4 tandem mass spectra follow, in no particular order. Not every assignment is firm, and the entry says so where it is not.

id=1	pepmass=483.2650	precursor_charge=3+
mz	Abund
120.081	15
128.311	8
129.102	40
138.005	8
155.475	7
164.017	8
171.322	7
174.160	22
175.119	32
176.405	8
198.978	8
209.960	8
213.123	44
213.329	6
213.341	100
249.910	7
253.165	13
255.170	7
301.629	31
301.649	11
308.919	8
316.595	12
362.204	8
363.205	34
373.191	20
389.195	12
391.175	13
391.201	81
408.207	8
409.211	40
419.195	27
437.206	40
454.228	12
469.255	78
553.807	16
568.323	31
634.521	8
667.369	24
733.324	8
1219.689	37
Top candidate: NNLRPGDLVFFR [firm]
Formula: C66H102N20O17
Precursor mass error: -0.0 ppm
Share of listed intensity explained: 26%
Neutral mass: 1446.773 Da
Peak annotations: 120.081 imm(F) | 175.119 y1+ | 469.255 y3+ | 553.807 y9++ | 568.323 y4+ | 667.369 y11++ | 1219.689 y10+

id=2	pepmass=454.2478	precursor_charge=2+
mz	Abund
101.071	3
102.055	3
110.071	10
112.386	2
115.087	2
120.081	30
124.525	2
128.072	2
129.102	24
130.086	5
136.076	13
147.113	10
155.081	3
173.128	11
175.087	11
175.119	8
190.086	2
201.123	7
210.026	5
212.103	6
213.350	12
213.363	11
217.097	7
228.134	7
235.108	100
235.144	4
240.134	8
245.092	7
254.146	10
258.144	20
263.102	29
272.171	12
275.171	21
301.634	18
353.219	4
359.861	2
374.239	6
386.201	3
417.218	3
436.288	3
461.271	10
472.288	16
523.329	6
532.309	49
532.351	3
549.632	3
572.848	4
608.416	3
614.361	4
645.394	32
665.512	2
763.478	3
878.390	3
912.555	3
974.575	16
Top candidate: DFIASVQK [good]
Formula: C41H66N10O13
Precursor mass error: -0.0 ppm
Share of listed intensity explained: 59%
Neutral mass: 906.481 Da
Peak annotations: 101.071 imm(Q) | 120.081 imm(F) | 129.102 y1-H2O+ | 130.086 y1-NH3+ | 147.113 y1+ | 228.134 internal VQ | 235.108 a2+ | 245.092 b2-H2O+ | 258.144 y2-NH3+ | 263.102 b2+ | 275.171 y2+ | 374.239 y3+ | 386.201 internal ASVQ | 461.271 y4+ | 532.309 y5+ | 645.394 y6+

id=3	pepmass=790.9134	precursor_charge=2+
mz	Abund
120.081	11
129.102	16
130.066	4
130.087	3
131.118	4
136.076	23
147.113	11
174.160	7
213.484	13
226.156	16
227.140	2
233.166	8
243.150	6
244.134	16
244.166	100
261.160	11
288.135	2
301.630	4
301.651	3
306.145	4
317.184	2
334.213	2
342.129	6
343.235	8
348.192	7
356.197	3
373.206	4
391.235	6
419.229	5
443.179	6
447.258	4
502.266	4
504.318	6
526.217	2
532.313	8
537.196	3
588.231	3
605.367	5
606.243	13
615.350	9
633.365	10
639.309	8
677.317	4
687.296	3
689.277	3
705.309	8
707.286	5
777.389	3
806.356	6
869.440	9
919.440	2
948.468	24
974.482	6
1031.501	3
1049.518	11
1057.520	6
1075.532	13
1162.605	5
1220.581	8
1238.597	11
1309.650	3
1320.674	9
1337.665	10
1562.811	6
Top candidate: KYGLTEDEIISANK [fair]
Neutral mass: 1579.812 Da
Peak annotations: 129.102 y1-H2O+ | 130.087 y1-NH3+ | 136.076 imm(Y) | 147.113 y1+ | 244.134 y2-NH3+ | 261.160 y2+ | 419.229 y4+ | 532.313 y5+ | 1031.501 b9-H2O+ | 1049.518 b9+ | 1162.605 b10+ | 1320.674 b12+

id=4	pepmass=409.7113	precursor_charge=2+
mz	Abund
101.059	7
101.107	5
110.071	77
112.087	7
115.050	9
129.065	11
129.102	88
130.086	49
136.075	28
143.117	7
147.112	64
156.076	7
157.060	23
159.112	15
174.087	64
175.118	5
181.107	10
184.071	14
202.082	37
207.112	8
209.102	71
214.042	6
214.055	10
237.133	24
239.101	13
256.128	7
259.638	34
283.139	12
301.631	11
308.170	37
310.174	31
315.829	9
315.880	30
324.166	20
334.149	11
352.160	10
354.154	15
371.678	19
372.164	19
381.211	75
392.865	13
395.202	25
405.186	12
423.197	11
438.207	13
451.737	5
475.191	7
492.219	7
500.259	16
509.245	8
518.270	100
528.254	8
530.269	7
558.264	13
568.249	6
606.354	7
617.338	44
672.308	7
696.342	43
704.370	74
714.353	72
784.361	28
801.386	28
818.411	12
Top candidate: NSVHAYK [good]
Formula: C36H55N11O11
Precursor mass error: -0.2 ppm
Share of listed intensity explained: 68%
Neutral mass: 817.408 Da
Peak annotations: 101.107 imm(K) | 110.071 imm(H) | 129.102 y1-H2O+ | 130.086 y1-NH3+ | 136.075 imm(Y) | 147.112 y1+ | 174.087 a2+ | 181.107 internal HA-CO | 184.071 b2-H2O+ | 202.082 b2+ | 209.102 internal HA | 237.133 internal VH | 259.638 y4++ | 283.139 b3-H2O+ | 308.170 internal VHA | 310.174 y2+ | 324.166 internal SVH | 372.164 internal HAY | 381.211 y3+ | 395.202 internal SVHA | 438.207 b4+ | 492.219 b5-NH3+ | 500.259 y4-H2O+ | 509.245 b5+ | 518.270 y4+ | 617.338 y5+ | 672.308 b6+ | 704.370 y6+ | 818.411 prec+

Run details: Enzymatic digestion was performed using trypsin. Tandem mass spectra were obtained on Q Exactive HF-X. The peak lists were processed by MaxQuant, which moves fragments of known charge to their 1+ m/z.